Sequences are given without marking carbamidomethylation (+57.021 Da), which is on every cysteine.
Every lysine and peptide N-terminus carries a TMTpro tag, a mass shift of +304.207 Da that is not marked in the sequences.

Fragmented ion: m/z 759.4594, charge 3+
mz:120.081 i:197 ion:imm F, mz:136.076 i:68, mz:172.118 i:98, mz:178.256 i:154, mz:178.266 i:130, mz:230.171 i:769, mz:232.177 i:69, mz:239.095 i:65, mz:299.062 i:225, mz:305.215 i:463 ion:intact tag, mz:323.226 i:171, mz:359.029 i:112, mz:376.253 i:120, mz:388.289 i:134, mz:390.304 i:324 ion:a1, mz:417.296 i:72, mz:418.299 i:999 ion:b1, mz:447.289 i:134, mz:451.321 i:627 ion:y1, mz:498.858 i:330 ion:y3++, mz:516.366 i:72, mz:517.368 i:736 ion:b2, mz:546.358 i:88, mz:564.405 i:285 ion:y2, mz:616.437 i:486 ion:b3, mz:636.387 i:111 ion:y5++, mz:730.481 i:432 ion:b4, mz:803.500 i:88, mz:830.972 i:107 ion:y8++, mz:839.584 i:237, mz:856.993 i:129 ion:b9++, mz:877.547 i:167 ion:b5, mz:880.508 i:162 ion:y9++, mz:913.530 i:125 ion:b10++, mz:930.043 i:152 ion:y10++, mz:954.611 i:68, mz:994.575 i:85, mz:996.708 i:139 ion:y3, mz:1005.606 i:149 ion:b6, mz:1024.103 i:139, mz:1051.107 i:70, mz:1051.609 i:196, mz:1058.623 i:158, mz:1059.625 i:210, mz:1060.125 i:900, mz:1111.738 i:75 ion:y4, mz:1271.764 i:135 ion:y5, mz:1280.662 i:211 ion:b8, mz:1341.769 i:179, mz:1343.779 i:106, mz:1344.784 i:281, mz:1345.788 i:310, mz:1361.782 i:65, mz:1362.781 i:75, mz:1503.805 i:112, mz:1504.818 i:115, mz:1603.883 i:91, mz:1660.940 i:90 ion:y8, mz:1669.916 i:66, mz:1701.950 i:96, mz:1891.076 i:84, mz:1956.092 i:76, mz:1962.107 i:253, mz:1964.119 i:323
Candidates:
1. LVVNFQCDKLK (0.99)
Chemical formula: C85[13C]21H177N19[15N]6O26S; Precursor mass error: +0.9 ppm; Bonds covered: 10 of 10; Protein match: Protein-glutamine gamma-glutamyltransferase 2 (Tgm2, P21981); Precursor neutral mass: 2275.356 Da

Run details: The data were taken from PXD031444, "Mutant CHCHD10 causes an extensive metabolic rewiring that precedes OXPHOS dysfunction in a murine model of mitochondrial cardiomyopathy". Sample: Mus musculus. Experimental condition: material: heart. Protease used: trypsin. Spectra were acquired by HCD fragmentation; the instrument was Orbitrap Fusion Lumos.